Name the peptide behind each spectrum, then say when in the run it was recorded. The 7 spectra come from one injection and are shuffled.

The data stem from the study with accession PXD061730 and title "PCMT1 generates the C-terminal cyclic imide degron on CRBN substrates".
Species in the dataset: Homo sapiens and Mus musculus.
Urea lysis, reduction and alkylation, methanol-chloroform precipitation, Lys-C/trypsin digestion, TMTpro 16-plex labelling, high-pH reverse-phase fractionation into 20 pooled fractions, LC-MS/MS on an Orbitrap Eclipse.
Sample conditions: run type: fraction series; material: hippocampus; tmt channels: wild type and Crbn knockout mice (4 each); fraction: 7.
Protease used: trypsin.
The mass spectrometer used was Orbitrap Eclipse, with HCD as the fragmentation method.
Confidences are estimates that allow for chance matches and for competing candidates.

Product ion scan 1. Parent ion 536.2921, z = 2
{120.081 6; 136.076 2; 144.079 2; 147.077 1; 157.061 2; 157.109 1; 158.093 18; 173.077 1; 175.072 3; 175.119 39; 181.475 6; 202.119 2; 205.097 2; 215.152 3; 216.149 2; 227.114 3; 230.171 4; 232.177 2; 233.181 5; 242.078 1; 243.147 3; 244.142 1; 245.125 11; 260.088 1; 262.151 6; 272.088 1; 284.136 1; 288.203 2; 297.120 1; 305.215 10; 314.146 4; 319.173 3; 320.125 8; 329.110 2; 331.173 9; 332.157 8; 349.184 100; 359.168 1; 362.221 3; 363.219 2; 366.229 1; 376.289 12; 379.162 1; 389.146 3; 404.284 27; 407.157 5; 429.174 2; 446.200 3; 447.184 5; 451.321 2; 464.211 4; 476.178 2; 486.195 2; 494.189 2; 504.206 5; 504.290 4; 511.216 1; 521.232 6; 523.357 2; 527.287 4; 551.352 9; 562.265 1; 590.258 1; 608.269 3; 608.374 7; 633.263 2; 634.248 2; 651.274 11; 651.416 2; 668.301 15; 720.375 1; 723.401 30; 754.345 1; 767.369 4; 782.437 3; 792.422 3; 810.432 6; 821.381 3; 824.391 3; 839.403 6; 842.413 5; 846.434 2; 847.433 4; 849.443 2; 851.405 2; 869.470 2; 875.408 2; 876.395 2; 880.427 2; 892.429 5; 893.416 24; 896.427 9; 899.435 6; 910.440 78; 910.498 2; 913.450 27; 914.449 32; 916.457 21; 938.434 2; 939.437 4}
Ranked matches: {"[TMTpro]-VFGDSSR": "99%"}
Peaks accounted for:
175.119  y1
262.151  y2
349.184  y3
464.211  y4
521.232  y5
668.301  y6
404.284  b1
551.352  b2
608.374  b3
723.401  b4
810.432  b5
157.109  y1-18
158.093  y1-17
244.142  y2-18
245.125  y2-17
331.173  y3-18
332.157  y3-17
446.200  y4-18
447.184  y4-17
504.206  y5-17
651.274  y6-17
792.422  b5-18
376.289  a1
523.357  a2
782.437  a5
527.287  precursor-18^2+
147.077  internal SS-28
157.061  internal SS-18
175.072  internal SS
205.097  internal FG
242.078  internal GDS-18
260.088  internal GDS
320.125  internal FGD
407.157  internal FGDS
120.081  imm(F)
305.215  intact tag
RT: 62.3 min

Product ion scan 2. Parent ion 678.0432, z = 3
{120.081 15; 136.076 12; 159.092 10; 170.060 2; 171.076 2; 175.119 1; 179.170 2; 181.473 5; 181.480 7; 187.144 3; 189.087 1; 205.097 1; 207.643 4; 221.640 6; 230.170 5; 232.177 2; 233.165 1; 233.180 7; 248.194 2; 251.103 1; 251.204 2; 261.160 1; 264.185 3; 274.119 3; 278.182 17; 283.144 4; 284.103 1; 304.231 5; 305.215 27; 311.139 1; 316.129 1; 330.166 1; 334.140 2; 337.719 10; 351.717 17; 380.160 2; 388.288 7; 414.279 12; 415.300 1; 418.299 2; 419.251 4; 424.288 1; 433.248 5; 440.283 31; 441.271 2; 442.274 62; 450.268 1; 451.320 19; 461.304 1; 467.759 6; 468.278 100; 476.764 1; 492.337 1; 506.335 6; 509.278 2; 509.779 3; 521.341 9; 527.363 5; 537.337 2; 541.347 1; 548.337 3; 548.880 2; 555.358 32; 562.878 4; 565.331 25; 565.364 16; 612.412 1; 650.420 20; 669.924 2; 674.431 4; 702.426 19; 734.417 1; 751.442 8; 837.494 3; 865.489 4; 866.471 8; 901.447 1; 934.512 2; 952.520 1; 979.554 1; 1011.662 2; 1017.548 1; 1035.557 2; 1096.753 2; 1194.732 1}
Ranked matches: {"[TMTpro]-HIFYSTIDWNK[TMTpro]": "99%"}
Peaks accounted for:
451.320  y1
565.364  y2
751.442  y3
866.471  y4
979.554  y5
442.274  b1
221.640  b1^2+
555.358  b2
278.182  b2^2+
702.426  b3
351.717  b3^2+
865.489  b4
433.248  b4^2+
952.520  b5
476.764  b5^2+
548.337  y2-17
734.417  y3-17
934.512  b5-18
467.759  b5-18^2+
1035.557  b6-18
414.279  a1
527.363  a2
674.431  a3
837.494  a4
171.076  internal ST-18
189.087  internal ST
233.165  internal IF-28
251.103  internal YS
261.160  internal IF
283.144  internal FY-28
311.139  internal FY
330.166  internal TID
120.081  imm(F)
136.076  imm(Y)
159.092  imm(W)
305.215  intact tag
RT: 122.5 min

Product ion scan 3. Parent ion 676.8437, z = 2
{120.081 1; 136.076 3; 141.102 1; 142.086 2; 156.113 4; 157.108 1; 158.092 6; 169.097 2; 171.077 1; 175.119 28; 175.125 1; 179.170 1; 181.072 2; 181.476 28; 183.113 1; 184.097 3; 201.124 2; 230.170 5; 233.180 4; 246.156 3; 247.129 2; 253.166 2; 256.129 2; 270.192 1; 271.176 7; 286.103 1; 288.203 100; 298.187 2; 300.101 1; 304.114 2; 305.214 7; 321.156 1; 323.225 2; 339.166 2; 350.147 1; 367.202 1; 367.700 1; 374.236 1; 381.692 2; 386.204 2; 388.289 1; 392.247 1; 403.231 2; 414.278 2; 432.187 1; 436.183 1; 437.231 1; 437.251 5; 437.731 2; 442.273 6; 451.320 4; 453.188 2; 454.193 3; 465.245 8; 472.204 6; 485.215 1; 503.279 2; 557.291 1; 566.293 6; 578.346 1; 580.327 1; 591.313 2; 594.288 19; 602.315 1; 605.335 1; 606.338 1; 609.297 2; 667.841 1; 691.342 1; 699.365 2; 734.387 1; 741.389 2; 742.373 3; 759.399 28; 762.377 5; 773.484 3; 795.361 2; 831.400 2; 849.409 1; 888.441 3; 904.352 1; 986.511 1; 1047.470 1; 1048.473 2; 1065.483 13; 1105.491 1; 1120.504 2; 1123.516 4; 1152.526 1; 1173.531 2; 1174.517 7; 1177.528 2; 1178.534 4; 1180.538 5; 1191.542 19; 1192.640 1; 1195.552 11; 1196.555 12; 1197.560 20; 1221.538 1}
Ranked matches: {"[TMTpro]-C[Carbamidomethyl]EPASTDLR": "99%"}
Peaks accounted for:
175.119  y1
288.203  y2
403.231  y3
591.313  y5
759.399  y7
888.441  y8
465.245  b1
594.288  b2
691.342  b3
762.377  b4
849.409  b5
1065.483  b7
157.108  y1-18
158.092  y1-17
270.192  y2-18
271.176  y2-17
386.204  y3-17
741.389  y7-18
742.373  y7-17
831.400  b5-18
1047.470  b7-18
437.251  a1
566.293  a2
734.387  a4
667.841  precursor-18^2+
141.102  internal PA-28
169.097  internal PA
256.129  internal PAS
286.103  internal STD-18
304.114  internal STD
472.204  internal PASTD
305.214  intact tag
RT: 57.5 min

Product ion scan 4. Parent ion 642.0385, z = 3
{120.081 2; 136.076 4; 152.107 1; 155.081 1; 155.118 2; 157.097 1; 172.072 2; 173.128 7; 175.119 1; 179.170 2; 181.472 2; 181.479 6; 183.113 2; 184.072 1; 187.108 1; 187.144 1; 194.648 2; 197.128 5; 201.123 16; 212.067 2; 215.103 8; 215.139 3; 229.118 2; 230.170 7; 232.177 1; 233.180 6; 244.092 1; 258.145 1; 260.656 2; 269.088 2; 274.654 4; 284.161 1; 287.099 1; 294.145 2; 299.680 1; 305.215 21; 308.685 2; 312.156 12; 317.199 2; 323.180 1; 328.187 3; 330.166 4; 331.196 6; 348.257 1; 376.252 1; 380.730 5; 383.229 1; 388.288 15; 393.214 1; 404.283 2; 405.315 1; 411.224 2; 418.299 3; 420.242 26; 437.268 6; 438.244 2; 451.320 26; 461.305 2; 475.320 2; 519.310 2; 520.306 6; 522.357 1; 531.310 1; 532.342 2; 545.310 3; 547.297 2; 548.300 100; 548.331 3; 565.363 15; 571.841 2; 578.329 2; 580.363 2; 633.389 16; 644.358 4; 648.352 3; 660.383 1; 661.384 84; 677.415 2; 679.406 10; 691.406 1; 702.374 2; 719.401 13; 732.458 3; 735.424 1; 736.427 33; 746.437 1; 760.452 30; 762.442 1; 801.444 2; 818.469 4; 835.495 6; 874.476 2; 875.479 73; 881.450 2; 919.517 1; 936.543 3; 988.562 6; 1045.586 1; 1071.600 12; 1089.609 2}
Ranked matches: {"[TMTpro]-DQIVDLTVGNNK[TMTpro]": "99%"}
Peaks accounted for:
451.320  y1
565.363  y2
679.406  y3
736.427  y4
835.495  y5
936.543  y6
420.242  b1
548.300  b2
661.384  b3
760.452  b4
875.479  b5
988.562  b6
1089.609  b7
548.331  y2-17
719.401  y4-17
818.469  y5-17
919.517  y6-17
644.358  b3-17
1071.600  b7-18
520.306  a2
633.389  a3
732.458  a4
157.097  internal VG
172.072  internal GN
173.128  internal TV-28
183.113  internal TV-18
187.108  internal VD-28
187.144  internal LT-28
197.128  internal LT-18
201.123  internal TV
215.103  internal VD
215.139  internal LT
229.118  internal DL
258.145  internal TVG
312.156  internal DLT-18
328.187  internal IVD
330.166  internal DLT
305.215  intact tag
RT: 108.3 min

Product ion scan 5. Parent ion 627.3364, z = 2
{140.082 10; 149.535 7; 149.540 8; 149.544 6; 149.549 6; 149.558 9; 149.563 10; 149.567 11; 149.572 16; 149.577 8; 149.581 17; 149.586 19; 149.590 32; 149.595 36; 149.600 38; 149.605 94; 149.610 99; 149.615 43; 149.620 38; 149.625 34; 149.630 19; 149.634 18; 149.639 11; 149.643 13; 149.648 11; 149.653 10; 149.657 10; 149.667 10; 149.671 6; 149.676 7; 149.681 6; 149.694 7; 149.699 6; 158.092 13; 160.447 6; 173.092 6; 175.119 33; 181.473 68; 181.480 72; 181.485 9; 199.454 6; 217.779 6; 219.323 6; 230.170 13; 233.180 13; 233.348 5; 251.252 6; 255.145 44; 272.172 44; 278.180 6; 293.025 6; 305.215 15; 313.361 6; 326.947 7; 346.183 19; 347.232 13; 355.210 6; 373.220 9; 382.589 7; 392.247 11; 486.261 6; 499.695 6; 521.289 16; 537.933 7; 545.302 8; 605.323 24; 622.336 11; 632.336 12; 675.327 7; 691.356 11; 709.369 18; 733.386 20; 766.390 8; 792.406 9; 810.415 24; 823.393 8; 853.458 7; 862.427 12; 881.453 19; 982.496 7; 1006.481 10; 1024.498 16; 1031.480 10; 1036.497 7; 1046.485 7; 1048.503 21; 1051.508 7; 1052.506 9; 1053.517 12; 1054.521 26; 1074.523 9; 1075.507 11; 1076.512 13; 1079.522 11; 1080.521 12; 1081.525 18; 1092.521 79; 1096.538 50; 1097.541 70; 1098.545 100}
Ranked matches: {"[TMTpro]-SETSTATPR": "99%"}
Peaks accounted for:
175.119  y1
272.172  y2
373.220  y3
545.302  y5
632.336  y6
733.386  y7
862.427  y8
392.247  b1
521.289  b2
622.336  b3
709.369  b4
810.415  b5
881.453  b6
982.496  b7
158.092  y1-17
255.145  y2-17
355.210  y3-18
691.356  b4-18
792.406  b5-18
853.458  a6
305.215  intact tag
RT: 37.4 min

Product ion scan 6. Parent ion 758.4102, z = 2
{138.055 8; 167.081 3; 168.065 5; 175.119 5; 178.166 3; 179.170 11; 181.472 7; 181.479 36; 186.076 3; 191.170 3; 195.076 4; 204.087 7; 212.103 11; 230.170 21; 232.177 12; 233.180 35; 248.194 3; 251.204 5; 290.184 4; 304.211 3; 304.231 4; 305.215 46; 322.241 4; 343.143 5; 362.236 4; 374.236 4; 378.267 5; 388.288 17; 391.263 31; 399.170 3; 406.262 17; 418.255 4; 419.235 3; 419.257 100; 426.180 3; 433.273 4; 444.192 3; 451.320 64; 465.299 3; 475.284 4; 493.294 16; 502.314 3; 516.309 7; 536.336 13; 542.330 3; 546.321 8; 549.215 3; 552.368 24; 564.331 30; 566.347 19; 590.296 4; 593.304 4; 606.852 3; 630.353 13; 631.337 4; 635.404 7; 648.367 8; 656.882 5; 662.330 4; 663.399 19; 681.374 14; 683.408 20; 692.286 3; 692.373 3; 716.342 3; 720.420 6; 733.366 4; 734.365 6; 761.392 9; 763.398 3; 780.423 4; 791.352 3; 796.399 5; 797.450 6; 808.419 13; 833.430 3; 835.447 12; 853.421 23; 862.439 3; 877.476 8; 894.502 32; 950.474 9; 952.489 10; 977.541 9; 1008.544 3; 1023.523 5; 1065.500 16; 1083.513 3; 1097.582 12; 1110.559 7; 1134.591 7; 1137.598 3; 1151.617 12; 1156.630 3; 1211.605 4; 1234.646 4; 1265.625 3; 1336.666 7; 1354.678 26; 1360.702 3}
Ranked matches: {"[TMTpro]-TSAVGDDDK[TMTpro]": "99%"}
Peaks accounted for:
451.320  y1
566.347  y2
681.374  y3
796.399  y4
853.421  y5
952.489  y6
1023.523  y7
1110.559  y8
406.262  b1
493.294  b2
564.331  b3
663.399  b4
720.420  b5
835.447  b6
950.474  b7
1065.500  b8
475.284  b2-18
546.321  b3-18
378.267  a1
465.299  a2
536.336  a3
635.404  a4
305.215  intact tag
RT: 60.3 min

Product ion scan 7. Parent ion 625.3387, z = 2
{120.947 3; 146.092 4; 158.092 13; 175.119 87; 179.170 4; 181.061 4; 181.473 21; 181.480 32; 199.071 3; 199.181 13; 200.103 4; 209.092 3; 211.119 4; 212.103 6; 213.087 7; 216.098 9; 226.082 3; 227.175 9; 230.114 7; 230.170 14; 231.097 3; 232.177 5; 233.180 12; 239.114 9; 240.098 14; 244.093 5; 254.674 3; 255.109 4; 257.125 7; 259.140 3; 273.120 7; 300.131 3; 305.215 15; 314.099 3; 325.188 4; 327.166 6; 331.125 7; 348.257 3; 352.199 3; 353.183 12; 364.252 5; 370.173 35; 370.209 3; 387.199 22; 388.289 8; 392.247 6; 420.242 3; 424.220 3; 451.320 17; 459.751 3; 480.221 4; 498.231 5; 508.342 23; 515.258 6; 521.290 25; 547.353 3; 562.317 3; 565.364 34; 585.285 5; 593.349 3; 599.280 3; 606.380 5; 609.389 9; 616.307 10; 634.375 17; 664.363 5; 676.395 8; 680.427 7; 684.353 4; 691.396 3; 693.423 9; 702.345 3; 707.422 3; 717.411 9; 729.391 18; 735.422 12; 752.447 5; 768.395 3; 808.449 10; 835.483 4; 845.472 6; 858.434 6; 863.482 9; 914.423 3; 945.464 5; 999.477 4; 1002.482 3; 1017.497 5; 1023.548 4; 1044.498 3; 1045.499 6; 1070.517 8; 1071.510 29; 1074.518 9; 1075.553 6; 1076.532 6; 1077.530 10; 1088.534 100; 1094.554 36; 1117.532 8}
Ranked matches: {"[TMTpro]-SEITQPDR": "99%"}
Peaks accounted for:
175.119  y1
387.199  y3
515.258  y4
616.307  y5
729.391  y6
858.434  y7
392.247  b1
521.290  b2
634.375  b3
735.422  b4
863.482  b5
1075.553  b7
158.092  y1-17
273.120  y2-17
370.173  y3-17
498.231  y4-17
599.280  y5-17
717.411  b4-18
845.472  b5-18
364.252  a1
606.380  a3
707.422  a4
835.483  a5
327.166  internal TQP
305.215  intact tag
RT: 49.1 min